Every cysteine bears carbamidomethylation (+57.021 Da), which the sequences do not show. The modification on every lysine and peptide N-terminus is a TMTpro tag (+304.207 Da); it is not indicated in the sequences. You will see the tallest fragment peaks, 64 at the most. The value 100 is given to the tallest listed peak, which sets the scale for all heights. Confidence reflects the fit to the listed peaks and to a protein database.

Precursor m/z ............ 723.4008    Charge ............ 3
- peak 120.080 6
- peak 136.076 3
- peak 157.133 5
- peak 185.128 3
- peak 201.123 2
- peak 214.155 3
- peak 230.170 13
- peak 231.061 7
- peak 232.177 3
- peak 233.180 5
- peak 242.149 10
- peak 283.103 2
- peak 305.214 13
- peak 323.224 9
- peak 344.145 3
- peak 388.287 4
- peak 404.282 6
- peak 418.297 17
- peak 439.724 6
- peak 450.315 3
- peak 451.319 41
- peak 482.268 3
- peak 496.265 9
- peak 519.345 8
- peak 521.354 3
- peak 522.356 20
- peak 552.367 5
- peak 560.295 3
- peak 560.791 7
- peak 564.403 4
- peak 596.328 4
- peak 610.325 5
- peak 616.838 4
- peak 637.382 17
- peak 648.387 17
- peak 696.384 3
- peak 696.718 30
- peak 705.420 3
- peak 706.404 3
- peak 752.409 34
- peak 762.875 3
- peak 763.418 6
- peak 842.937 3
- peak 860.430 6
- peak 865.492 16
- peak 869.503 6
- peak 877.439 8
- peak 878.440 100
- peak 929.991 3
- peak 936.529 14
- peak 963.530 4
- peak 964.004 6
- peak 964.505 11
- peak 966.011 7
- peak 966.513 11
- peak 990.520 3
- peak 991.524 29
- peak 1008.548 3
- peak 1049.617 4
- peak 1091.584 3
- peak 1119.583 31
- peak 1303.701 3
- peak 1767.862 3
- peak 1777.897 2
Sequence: ITEN[+0.9840]DIQIALDDAK
P(correct): 0.99
PTMs: deamidation on N4 | Molecular formula: C82[13C]14H160N18[15N]4O33 | Precursor mass error: -2.9 ppm | Share of listed intensity explained: 65% | Protein match: Apolipoprotein B-100 (APOB, P04114) | Neutral mass: 2167.181 Da | Order not shown by the fragments: none
Interpreted peaks:
| m/z | ion |
|---|---|
| 451.319 | y1+ |
| 522.356 | y2+ |
| 637.382 | y3+ |
| 752.409 | y4+ |
| 865.492 | y5+ |
| 936.529 | y6+ |
| 1049.617 | y7+ |
| 418.297 | b1+ |
| 519.345 | b2+ |
| 648.387 | b3+ |
| 763.418 | b4+ |
| 878.440 | b5+ |
| 991.524 | b6+ |
| 1119.583 | b7+ |
| 1303.701 | b9+ |
| 860.430 | b5-H2O+ |
| 963.530 | a6+ |
| 1091.584 | a7+ |
| 157.133 | int(IA-CO) |
| 185.128 | int(IA) |
| 214.155 | int(IQ-CO) |
| 231.061 | int(N[+0.9840]D) |
| 242.149 | int(IQ) |
| 344.145 | int(N[+0.9840]DI) |
| 305.214 | tag ion |

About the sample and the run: The sample analysed here came from Homo sapiens. Enzyme used for proteolysis: trypsin. Instrument: Orbitrap Exploris 480 (fragmentation by HCD).